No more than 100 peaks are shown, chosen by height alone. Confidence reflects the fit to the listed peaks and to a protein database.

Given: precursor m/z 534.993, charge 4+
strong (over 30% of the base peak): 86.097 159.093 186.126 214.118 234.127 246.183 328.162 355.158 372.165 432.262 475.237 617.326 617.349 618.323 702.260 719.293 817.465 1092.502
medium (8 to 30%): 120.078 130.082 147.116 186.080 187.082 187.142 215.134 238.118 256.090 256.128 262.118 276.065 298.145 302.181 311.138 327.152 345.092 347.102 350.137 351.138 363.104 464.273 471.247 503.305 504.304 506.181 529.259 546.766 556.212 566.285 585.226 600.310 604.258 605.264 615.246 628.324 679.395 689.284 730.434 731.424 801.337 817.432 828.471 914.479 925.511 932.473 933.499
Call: NVNFEDPASAC(+57.02)DSINAWVK
Posterior probability: 0.99
Explained intensity: 53% | Cleavages seen: 13 of 18 | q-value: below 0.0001 | Order not shown by the fragments: N1-V2, E5-D6, P7-A10
Assignments:
Imm-L/I 86.10
Imm-F 120.08
y1 147.12
Imm-W 159.09
a2 186.13
b2 214.12
internal NF-CO 234.13
y2 246.18
internal NF 262.12
internal C(+57.02)D 276.07
b3-NH3 311.14
b3 328.16
internal AC(+57.02)D 347.10
y3 432.26
b4 475.24
y4 503.31
y4 M+1 504.30
y9^2 546.77
y5-NH3 600.31
y5 617.35
b6-NH3 702.26
b6 719.29
y6 730.43
y7 817.47
y8-H2O 914.48
y8 932.47
y9 1092.50

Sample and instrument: Species sampled: Homo sapiens. enzyme=trypsin. Spectra from TripleTOF 5600.